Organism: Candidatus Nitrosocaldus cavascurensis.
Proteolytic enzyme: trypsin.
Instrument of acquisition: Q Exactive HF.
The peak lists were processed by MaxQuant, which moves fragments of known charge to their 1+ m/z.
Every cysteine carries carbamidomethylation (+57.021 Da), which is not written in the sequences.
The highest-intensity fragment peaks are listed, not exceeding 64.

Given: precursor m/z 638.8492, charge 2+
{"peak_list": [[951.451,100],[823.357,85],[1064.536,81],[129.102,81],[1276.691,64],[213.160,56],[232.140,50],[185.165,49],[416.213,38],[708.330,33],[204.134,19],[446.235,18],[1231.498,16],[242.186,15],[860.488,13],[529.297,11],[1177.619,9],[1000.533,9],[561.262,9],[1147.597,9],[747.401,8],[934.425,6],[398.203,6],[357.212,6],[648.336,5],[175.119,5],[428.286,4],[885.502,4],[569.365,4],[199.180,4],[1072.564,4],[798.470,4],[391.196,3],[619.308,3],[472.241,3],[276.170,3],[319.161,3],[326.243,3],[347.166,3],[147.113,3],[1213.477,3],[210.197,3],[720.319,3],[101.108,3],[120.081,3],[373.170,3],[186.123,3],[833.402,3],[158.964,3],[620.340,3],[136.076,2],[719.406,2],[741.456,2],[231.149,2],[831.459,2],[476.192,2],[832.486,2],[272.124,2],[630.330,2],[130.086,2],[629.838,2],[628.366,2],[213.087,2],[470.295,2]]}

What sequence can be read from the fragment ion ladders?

Given a precursor m/z of 638.8492 and a charge of 2+, the neutral mass equals 1275.684 Da.

y series, read from the C-terminus, starting from water plus a proton (19.018):
y1 175.119: +156.101 = R
y2 232.140: +57.021 = G
y3 347.166: +115.026 = D
y4 446.235: +99.069 = V
y5 561.262: +115.027 = D
y6 708.330: +147.068 = F
y7 823.357: +115.027 = D
y8 951.451: +128.094 = K
y9 1064.536: +113.085 = L/I
y10 1177.619: +113.083 = L/I
Going from the last y ion to the whole peptide (MH+): 99.07 = V

Stepping through the b ions from the N-terminus, beginning from a proton (1.007):
b2 213.160: +212.153 = possibly L/I + V (order not shown)
b3 326.243: +113.083 = L/I
b5 569.365: +243.122 = possibly D + K, or R + S (order not shown)
b7 831.459: +262.094 = possibly D + F, or M + M (order not shown)

We match the spectrum to VIIKDFDVDGR, calculated mass 1275.682 Da. Note that the steps do not separate L from I.

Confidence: very strong, 99%
Fragment matches: 951.451 y8, 823.357 y7, 1064.536 y9, 1276.691 precursor, 213.160 b2, 232.140 y2, 185.165 a2, 708.330 y6, 446.235 y4, 242.186 int IK, 1177.619 y10, 561.262 y5, 934.425 y8-NH3, 357.212 int IKD, 175.119 y1, 569.365 b5, 391.196 int KDF, 326.243 b3, 347.166 y3, 101.108 imm. K, 120.081 imm. F, 831.459 b7, 272.124 int VDG, 630.330 precursor-NH3^2, 629.838 precursor-H2O^2, 470.295 int IIKD